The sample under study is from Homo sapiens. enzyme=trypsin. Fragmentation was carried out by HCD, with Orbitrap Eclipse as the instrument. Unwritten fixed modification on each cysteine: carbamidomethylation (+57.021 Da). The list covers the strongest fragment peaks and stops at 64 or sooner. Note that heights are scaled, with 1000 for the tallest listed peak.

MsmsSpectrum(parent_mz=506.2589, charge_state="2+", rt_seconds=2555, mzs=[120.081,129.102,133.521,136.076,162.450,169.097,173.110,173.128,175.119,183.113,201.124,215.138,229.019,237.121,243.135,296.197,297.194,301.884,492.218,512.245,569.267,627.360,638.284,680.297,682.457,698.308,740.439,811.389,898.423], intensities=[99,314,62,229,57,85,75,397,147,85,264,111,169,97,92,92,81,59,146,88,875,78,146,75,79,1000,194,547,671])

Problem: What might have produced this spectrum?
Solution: LSLEGSSYR
Estimated probability: 0.99
Alternatives: none

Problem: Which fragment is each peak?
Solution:
698.31	y6
569.27	y5
898.42	y8
811.39	y7
173.13	a2
201.12	b2
136.08	imm. Y
175.12	y1
215.14	internal LE-CO
243.14	internal LE
296.20	b3-H2O
512.25	y4
183.11	b2-H2O
680.30	y6-H2O

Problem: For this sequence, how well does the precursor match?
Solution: Calc. m/z 506.2589, error 0.0 ppm.

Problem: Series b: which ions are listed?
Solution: b2.